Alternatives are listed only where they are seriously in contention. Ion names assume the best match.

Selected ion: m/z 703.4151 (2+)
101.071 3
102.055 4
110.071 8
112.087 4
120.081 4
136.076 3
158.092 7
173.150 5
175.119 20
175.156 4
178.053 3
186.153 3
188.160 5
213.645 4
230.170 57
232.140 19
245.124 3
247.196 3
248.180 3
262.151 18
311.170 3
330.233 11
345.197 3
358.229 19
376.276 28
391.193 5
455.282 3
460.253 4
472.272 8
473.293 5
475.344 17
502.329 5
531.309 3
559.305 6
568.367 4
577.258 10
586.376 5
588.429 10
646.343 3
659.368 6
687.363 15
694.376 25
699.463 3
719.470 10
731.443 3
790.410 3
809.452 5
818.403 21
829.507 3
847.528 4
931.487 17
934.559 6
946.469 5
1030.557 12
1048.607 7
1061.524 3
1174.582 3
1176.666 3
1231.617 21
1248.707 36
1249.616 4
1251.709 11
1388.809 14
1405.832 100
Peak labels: 101.071 -> immonium Q, 230.170 -> whole tag, 330.233 -> a1, 358.229 -> b1, 376.276 -> y1, 472.272 -> b2, 475.344 -> y2, 531.309 -> a3, 559.305 -> b3, 588.429 -> y3, 659.368 -> a4, 687.363 -> b4, 719.470 -> y4, 790.410 -> a5, 818.403 -> b5, 847.528 -> y5, 931.487 -> b6, 934.559 -> y6, 1030.557 -> b7, 1048.607 -> y7, 1405.832 -> p
Peptide: [TMT6plex]-QNSQMIVK[TMT6plex] (99%)
Chemical formula: C55[13C]8H110N14[15N]2O17S | Monoisotopic mass: 1404.8165 Da | Error: -0.6 ppm | Protein match: Unconventional myosin-XVIIIa (MYO18A, Q92614) | Protein's organism: Homo sapiens

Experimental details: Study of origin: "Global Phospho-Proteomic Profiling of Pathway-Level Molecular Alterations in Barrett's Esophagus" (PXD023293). In terms of species, the sample is from Homo sapiens. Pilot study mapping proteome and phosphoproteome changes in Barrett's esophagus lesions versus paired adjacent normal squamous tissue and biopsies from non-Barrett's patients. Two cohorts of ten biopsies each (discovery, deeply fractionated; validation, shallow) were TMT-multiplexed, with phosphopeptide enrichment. Conditions of this sample: material: esophageal biopsy; multiplexed: Barrett's esophagus, paired adjacent normal and non-Barrett's control biopsies. The protein sample was treated with trypsin for digestion. The peptides were measured on Q Exactive HF-X. Peaks come from MaxQuant's processed lists, in which most multiply charged fragments are given as 1+.